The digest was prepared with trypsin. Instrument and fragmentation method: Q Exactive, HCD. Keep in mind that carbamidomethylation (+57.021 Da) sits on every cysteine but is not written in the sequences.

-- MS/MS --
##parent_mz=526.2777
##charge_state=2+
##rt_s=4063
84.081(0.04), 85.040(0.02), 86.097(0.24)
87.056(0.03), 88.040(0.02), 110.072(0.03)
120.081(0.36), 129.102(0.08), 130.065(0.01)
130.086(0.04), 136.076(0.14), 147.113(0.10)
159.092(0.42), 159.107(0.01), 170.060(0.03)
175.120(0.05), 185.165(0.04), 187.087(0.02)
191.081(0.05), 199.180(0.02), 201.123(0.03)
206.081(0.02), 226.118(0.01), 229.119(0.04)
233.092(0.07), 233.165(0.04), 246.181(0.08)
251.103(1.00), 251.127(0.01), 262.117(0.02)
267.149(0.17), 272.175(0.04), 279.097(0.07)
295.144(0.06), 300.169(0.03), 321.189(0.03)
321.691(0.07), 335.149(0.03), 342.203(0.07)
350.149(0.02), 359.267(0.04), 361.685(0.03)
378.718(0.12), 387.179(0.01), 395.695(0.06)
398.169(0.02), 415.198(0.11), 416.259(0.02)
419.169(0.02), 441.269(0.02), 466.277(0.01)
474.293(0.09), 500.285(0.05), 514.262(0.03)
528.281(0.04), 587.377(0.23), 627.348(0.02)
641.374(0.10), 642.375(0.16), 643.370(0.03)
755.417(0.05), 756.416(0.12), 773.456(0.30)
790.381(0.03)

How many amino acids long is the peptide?
8 residues in total.

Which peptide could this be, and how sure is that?
DYWLDIVK
Confidence in the match: 99%

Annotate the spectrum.
84.081,immonium K-NH3
86.097,immonium L/I
88.040,a1
129.102,y1-H2O
130.086,y1-NH3
136.076,immonium Y
147.113,y1
159.092,immonium W
201.123,int LD-CO
229.119,int LD
246.181,y2
251.103,a2
272.175,int WL-CO
279.097,b2
300.169,int WL
342.203,int LDI
350.149,int YW
359.267,y3
378.718,y6-NH3++
415.198,int WLD
441.269,int LDIV
474.293,y4
528.281,int WLDI
587.377,y5
773.456,y6

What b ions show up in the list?
b2.

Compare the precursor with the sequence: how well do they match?
The mass error is +2.1 ppm, as the calculated m/z is 526.2766.

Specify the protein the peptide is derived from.
Peptidase M3A/M3B catalytic domain-containing protein (PSYICH_LOCUS12174, A0A9P0CY59), residues 606 to 613.

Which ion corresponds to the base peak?
The peak at m/z 251.103 comes from a2, that is, the first 2 residues (DY), charge 1+, minus CO.